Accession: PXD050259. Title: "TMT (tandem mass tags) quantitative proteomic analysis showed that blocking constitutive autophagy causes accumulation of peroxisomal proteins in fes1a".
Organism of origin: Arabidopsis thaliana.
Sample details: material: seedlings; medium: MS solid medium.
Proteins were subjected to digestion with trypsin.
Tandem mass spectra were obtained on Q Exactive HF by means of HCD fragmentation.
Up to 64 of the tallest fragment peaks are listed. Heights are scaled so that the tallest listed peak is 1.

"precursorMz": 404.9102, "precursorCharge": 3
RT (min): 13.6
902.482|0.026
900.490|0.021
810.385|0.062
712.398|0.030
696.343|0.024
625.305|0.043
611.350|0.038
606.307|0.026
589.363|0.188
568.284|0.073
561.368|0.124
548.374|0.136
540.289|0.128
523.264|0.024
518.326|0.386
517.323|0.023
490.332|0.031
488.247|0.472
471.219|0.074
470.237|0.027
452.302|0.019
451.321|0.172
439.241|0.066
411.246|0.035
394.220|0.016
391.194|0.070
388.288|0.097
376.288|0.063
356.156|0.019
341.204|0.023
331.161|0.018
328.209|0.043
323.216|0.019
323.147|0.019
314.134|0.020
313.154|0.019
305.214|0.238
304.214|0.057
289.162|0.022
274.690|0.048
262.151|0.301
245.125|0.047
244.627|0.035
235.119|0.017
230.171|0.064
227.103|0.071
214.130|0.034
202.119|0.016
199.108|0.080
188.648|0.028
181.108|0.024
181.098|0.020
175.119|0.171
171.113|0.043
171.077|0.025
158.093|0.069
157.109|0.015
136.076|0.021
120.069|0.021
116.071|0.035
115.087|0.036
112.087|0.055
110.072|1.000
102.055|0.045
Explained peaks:
tag ion: 305.21
y1: 451.32
y2: 548.37
a5: 540.29
b5: 568.28
b4: 439.24
R-NH3 immonium: 112.09
y2^2: 274.69
E immonium: 102.06
a4: 411.25
b2: 214.13
y3^2: 323.22
Proposed sequence: RGPQEPPK[TMTpro] (prob. 55%)
Neutral mass: 1211.709 Da